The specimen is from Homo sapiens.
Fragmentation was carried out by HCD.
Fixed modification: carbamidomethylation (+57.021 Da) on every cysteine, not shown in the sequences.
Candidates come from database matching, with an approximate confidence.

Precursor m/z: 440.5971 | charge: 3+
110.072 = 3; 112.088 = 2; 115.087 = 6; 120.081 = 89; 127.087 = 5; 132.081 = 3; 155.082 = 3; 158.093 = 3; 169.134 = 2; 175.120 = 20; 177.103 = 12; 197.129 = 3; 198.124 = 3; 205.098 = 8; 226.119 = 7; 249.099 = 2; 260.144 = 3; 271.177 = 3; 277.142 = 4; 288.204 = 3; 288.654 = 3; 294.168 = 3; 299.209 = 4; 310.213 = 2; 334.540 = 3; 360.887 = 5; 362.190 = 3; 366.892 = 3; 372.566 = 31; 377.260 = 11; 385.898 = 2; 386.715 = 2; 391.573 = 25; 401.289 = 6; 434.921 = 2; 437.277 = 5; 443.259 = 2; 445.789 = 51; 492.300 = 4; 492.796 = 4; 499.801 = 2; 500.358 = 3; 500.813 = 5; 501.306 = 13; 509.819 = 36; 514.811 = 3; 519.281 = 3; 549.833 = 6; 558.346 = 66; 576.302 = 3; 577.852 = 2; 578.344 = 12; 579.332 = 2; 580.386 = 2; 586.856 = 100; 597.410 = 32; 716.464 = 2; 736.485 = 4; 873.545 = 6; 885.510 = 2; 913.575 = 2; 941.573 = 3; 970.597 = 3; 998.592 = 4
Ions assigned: {"y1 +R": 175.120, "y2 +L": 288.204, "y3 +I": 401.289, "y4 +V": 500.358, "y5 +P": 597.410, "y5²⁺": 299.209, "y6²⁺ +R": 377.260, "y7²⁺ +H": 445.789, "y8²⁺ +Q": 509.819, "y9²⁺ +P": 558.346, "y9³⁺": 372.566, "y10²⁺ +G": 586.856, "y10³⁺": 391.573, "b2 +FG": 205.098, "b6²⁺": 362.190, "y1-NH3": 158.093, "y2-NH3": 271.177, "y5-NH3": 580.386, "y6-NH3": 736.485, "y7-NH3": 873.545, "y7-NH3²⁺": 437.277, "y8-NH3²⁺": 501.306, "y9-NH3²⁺": 549.833, "y10-NH3²⁺": 578.344, "a2": 177.103, "p-NH3³⁺": 434.921, "internal GP-CO": 127.087, "internal GP": 155.082, "internal PV-CO": 169.134, "internal PV": 197.129, "internal PQ-CO": 198.124, "internal PQ": 226.119, "internal HR": 294.168, "internal PVI": 310.213, "internal PQHR": 519.281, "imm(H)": 110.072, "imm(R-NH3)": 112.088, "imm(F)": 120.081}
Possible identities:
* FGPQHRPVILR - very strong
Modifications: none
Molecular formula: C61H98N20O13
Theoretical neutral mass: 1318.7622 Da
Precursor error: +5.5 ppm
Intensity explained: 89%
Backbone bonds with an ion: 10 of 10
Source protein: Fermitin family homolog 3 (FERMT3, Q86UX7)
Protein positions: 93-103
Order not shown by the fragments: none